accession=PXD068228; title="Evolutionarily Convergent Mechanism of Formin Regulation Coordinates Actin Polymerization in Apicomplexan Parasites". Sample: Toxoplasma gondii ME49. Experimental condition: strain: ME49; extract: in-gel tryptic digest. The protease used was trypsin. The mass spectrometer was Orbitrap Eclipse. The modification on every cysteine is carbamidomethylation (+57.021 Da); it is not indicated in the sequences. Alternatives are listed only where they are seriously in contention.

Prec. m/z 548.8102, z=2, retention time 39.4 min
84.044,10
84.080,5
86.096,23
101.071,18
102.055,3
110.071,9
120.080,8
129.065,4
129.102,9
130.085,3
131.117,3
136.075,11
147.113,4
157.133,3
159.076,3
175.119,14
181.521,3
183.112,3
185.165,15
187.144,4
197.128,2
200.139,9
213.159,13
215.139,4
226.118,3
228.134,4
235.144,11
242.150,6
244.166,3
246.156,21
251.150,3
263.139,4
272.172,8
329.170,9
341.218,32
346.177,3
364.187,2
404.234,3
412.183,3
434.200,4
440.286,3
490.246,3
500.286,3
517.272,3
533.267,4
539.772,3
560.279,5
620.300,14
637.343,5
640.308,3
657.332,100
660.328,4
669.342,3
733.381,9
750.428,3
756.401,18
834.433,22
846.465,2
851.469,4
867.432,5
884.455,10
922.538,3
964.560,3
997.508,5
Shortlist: {"VLQVPGAADAR": "99%"}
Modifications: none; Elemental formula: C47H81N15O15; Theoretical neutral mass: 1095.6037 Da; Mass error: +2.0 ppm; Bonds covered: 6 of 10; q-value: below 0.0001; From protein: ubiquitinyl hydrolase 1 (TGME49_315860, S8ETM4); Location: 3332-3342; Precursor neutral mass: 1095.606 Da; Stretches of unproven order: V1-L2, G6-D9
Peaks accounted for: 657.332 = y7; 341.218 = b3; 86.096 = imm L/I; 834.433 = b9-17; 246.156 = y2; 101.071 = imm Q; 756.401 = y8; 185.165 = a2; 175.119 = y1; 213.159 = b2; 84.044 = imm Q-17; 884.455 = y9; 329.170 = y7(2+); 200.139 = internal QV-28; 242.150 = internal LQ; 867.432 = y9-17; 560.279 = y6; 851.469 = b9; 228.134 = internal QV; 129.065 = internal GA; 640.308 = y7-17; 412.183 = internal PGAAD; 440.286 = b4; 226.118 = internal PGA; 197.128 = internal VP
Probably co-isolated: TGNTCM[+15.9949]LTIHVEPR, 3+, precursor 548.93. Ions: 159.076 = b2; 272.172 = y2; 500.286 = y4; 637.343 = y5; 750.428 = y6; 964.560 = y8